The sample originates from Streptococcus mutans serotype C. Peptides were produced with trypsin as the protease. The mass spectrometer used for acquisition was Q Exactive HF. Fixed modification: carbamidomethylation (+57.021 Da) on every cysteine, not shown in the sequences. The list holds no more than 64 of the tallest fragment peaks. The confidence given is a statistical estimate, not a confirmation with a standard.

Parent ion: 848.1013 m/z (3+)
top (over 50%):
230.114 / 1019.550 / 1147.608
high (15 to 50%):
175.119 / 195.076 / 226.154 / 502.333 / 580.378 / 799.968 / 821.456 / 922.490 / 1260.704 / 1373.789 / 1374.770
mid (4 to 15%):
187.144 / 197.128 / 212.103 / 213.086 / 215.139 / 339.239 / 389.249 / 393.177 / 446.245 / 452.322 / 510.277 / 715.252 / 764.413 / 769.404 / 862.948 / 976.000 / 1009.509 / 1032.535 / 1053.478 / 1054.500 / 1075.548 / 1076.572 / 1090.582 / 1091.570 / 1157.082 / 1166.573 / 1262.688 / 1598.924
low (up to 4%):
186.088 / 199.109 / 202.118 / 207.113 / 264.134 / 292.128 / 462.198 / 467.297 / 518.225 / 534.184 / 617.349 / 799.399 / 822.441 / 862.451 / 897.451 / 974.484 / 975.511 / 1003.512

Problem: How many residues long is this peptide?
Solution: Residue count: 23.

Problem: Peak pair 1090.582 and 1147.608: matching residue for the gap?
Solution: They sit 57.026 apart, and that matches glycine (G) (residue mass 57.021).

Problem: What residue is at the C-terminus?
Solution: Residue: arginine (R).

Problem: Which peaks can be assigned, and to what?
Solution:
y1 +R	175.119
y3 +TI	389.249
y4 +I	502.333
y5 +D	617.349
y7 +GF	821.456
y8 +T	922.490
y9 +P	1019.550
y9++	510.277
y10 +A	1090.582
y11 +G	1147.608
y12 +L	1260.704
y13 +L	1373.789
y15 +PK	1598.924
y15++	799.968
y20++	1075.548
y21++ +Y	1157.082
b2 +TQ	230.114
b3 +Y	393.177
b2-H2O	212.103
b2-NH3	213.086
b4-H2O	462.198
a2	202.118
IT-CO internal	187.144
IT-H2O internal	197.128
PT internal	199.109
IT internal	215.139
PK internal	226.154
QY-CO internal	264.134
QY internal	292.128
PKL internal	339.239
PKLL internal	452.322
PTGFD internal	518.225
PKLLGA internal	580.378

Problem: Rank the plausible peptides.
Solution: TQYSFSDDPKLLGAPTGFDITIR
Reliability: 99%
Other contenders: none close

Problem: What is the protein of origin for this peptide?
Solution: Formate--tetrahydrofolate ligase (fhs, Q59925), residues 489 to 511.

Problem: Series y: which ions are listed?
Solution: y1, y3, y4, y5, y7, y8, y9, y10, y11, y12, y13, y15, y20 and y21.

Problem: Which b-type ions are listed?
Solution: b2 and b3.

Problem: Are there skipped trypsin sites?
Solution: 1, namely after K10.